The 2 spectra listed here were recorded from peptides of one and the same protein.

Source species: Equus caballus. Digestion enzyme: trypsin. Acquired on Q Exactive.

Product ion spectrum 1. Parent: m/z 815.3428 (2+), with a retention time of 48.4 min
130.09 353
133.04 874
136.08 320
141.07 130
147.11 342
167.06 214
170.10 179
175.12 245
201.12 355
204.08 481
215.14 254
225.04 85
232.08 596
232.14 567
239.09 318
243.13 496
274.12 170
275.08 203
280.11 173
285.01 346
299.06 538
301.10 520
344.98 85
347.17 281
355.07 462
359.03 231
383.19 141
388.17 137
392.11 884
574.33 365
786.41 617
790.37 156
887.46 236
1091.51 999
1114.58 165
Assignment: C(cam)AC(cam)FPGFSLQDDGR
P(correct): 99%
Runners-up: nothing close
Fragment matches:
  133.04 a1
  175.12 y1
  201.12 int. SL
  204.08 a2
  232.08 b2
  232.14 y2
  347.17 y3
  392.11 b3
  790.37 y7
  1091.51 y10

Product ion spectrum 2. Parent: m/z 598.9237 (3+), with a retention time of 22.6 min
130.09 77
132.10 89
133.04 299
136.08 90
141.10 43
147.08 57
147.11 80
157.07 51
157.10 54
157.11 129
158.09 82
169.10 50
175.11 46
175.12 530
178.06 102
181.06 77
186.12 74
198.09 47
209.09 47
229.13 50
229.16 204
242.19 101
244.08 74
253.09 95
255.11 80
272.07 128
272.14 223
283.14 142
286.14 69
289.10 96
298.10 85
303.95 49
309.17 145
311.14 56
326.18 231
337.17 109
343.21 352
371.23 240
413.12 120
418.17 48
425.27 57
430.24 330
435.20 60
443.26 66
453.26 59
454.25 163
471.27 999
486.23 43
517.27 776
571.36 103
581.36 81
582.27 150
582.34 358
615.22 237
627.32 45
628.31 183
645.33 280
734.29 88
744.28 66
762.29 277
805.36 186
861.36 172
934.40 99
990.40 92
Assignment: TTC(cam)HDFVEC(cam)QSSPAR
P(correct): 99%
Runners-up: nothing close
Fragment matches:
  133.04 Imm-C(cam)
  141.10 int. PA-CO
  157.11 y1-H2O
  158.09 y1-NH3
  169.10 int. PA
  175.11 a2
  175.12 y1
  229.13 y2-NH3
  253.09 int. HD
  289.10 int. C(cam)Q
  298.10 int. C(cam)H
  326.18 y3-NH3
  343.21 y3
  413.12 int. C(cam)HD
  430.24 y4
  517.27 y5
  615.22 b5
  627.32 y6-H2O
  628.31 y6-NH3
  645.33 y6
  734.29 a6
  744.28 b6-H2O
  762.29 b6
  805.36 y7
  861.36 b7
  934.40 y8
  990.40 b8

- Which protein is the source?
  Fibulin-2 (FBLN2, F6YCN2).

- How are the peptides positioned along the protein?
  CACFPGFSLQDDGR (628-641), TTCHDFVECQSSPAR (1117-1131).

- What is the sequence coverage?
  They cover 2% of the protein, 29 of its 1230 residues.